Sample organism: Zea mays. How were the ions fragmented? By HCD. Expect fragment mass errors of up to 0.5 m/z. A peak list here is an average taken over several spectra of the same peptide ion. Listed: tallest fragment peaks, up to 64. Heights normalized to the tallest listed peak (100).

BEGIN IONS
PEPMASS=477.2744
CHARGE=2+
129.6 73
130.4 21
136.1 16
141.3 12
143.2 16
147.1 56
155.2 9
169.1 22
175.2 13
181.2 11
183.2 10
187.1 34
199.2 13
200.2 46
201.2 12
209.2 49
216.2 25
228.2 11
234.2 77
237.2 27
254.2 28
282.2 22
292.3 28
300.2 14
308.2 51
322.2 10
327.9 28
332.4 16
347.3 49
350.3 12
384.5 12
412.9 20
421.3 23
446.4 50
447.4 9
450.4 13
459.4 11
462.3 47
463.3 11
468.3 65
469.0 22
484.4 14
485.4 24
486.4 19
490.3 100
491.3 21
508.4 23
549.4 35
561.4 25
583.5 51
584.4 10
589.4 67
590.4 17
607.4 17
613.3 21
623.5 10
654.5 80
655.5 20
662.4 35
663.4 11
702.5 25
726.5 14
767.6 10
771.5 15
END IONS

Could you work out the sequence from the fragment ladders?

The precursor is at m/z 477.2744, its charge is 2+, and its neutral mass is 952.534 Da.

y ions read from the C-terminal end; the starting point is water plus a proton (19.018):
y1 147.1: +128.1 = K/Q
y2 234.2: +87.1 = S
y3 347.3: +113.1 = L/I
y4 446.4: +99.1 = V
y5 583.5: +137.1 = H
y6 654.5: +71.0 = A
y7 767.6: +113.1 = L/I
The gap from the last y ion to the whole peptide (MH+) is 185.9, which corresponds to a gap, perhaps W, or A + D, or E + G, or S + V

Series: b; read from: N-terminus; start: a proton (1.007):
b 187.1: +186.1 = a gap, perhaps W, or A + D, or E + G, or S + V
b 300.2: +113.1 = L/I
b 508.4: +208.2 = a gap, perhaps A + H
b 607.4: +99.0 = V
MH+ less water exceeds the last b ion by 328.1, corresponding to unidentified residues

Sequence with mass gaps: [gap 186.1]LAHVLS(K/Q). Read L as L or I.

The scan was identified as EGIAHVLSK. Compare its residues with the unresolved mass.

The gap of 186.1 is EG, calculated 186.064.
Its calculated mass is 952.534 Da, and the precursor gives 952.534.

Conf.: confident
Identified fragments: 147.1 y1+, 169.1 b2-H2O+, 187.1 b2+, 216.2 y2-H2O+, 234.2 y2+, 282.2 b3-H2O+, 292.3 y5++, 300.2 b3+, 327.9 y6++, 347.3 y3+, 384.5 y7++, 412.9 y8++, 446.4 y4+, 447.4 y4+ iso1, 468.3 p-H2O++, 490.3 b5-H2O+, 491.3 b5-H2O+ iso1, 508.4 b5+, 583.5 y5+, 584.4 y5+ iso1, 589.4 b6-H2O+, 590.4 b6-H2O+ iso1, 607.4 b6+, 654.5 y6+, 655.5 y6+ iso1, 702.5 b7-H2O+, 767.6 y7+